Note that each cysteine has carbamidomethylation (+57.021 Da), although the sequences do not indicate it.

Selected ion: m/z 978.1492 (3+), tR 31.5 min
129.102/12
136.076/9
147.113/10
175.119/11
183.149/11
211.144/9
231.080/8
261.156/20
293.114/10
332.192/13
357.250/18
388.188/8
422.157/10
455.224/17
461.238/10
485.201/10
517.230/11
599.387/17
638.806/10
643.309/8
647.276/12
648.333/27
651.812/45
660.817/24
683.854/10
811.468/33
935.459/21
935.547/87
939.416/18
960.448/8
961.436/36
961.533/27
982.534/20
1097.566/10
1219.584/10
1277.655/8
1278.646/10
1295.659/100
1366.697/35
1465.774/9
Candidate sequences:
1) IPSVTSGTTSSSNTM[Oxidation]VAPTDGNPDNKPIK	probable, 90%
PTMs: oxidation on M15 | Chemical formula: C121H202N34O48S | Theoretical neutral mass: 2931.4131 Da | Precursor mass error: +4.3 ppm | Explained intensity: 48% | Cleavages seen: 11 of 28 | Protein match: Protein furry homolog-like (FRYL, O94915) | Location: 1473-1501 | Organism: Homo sapiens | Order taken from the database: I1-P2, S3-N13, T14-M15, P18-T19, G21-N22, P23-D24, N25-K26, P27-I28
Marked peaks:
| m/z | ion |
|---|---|
| 1295.659 | y12 |
| 1366.697 | y13 |
| 811.468 | y7 |
| 648.333 | y12 2+ |
| 982.534 | y9 |
| 357.250 | y3 |
| 455.224 | internal-PDNK |
| 599.387 | y5 |
| 129.102 | y1-H2O |
| 183.149 | a2 |
| 1097.566 | y10 |
| 683.854 | y13 2+ |
| 485.201 | internal-PTDGN |
| 1278.646 | y12-NH3 |
| 147.113 | y1 |
| 1219.584 | b13 |
| 211.144 | b2 |
| 1465.774 | y14 |
| 1277.655 | y12-H2O |

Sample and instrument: The sample was obtained from Homo sapiens. Experimental condition: clinical group: histologically normal; time: adult; material: CD4+ T cells; extract: basic reversed-phase peptide fractionation; method: basic reversed-phase fractionation, LTQ Orbitrap Elite; fraction: 05. The digesting enzyme was trypsin. The fragmentation method was HCD.